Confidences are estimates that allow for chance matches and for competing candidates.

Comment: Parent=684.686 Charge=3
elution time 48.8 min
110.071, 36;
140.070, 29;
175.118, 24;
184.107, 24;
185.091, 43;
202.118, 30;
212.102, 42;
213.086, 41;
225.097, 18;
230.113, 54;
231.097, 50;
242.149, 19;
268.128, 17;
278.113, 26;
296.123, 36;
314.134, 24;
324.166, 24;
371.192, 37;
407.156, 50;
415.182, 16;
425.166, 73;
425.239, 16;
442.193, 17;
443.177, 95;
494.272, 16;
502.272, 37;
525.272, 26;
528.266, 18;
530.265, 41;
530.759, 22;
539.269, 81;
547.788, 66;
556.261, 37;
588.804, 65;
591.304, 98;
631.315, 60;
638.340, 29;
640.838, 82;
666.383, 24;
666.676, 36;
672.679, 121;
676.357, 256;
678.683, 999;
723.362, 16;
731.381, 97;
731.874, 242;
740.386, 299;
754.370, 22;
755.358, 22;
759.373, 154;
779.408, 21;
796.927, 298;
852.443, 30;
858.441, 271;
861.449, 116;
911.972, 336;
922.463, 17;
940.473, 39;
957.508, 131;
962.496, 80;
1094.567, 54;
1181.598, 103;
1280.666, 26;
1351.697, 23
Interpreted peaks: 175.118: y1 +R, 502.272: y4 +NNV, 631.315: y5 +E, 759.373: y6 +Q, 858.441: y7 +V, 957.508: y8 +V, 1094.567: y9 +H, 547.788: y9²⁺, 1181.598: y10 +S, 591.304: y10²⁺, 1280.666: y11 +V, 640.838: y11²⁺, 1351.697: y12 +A, 676.357: y12²⁺, 740.386: y13²⁺ +Q, 796.927: y14²⁺ +I, 861.449: y15²⁺ +E, 911.972: y16²⁺ +T, 962.496: y17²⁺ +T, 230.113: b2 +QT, 731.381: y13-H2O²⁺, 731.874: y13-NH3²⁺, 852.443: y15-H2O²⁺, 212.102: b2-H2O, 213.086: b2-NH3, 314.134: b3-NH3, 442.193: b4-H2O, 443.177: b4-NH3, 556.261: b5-NH3, 754.370: b7-H2O, 755.358: b7-NH3, 940.473: b9-H2O, 539.269: b10-H2O²⁺, 588.804: b11-H2O²⁺, 638.340: b12-H2O²⁺, 202.118: a2, 678.683: parent-H2O³⁺, 225.097: SH internal, 231.097: TE internal, 242.149: IQ internal, 324.166: VSH internal, 371.192: EIQ internal, 110.071: immonium H
What it could be:
1) QTTEIQAVSHVVQENNVR, 0.99
Modifications: none; Intensity explained: 87%; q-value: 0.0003; Precursor neutral mass: 2051.036 Da; Stretches of unproven order: N15-V17

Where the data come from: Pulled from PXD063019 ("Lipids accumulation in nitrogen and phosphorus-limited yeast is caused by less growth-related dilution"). Organisms in this study: Yarrowia lipolytica and Rhodotorula toruloides. Protein cleavage by trypsin. Fragmentation | HCD.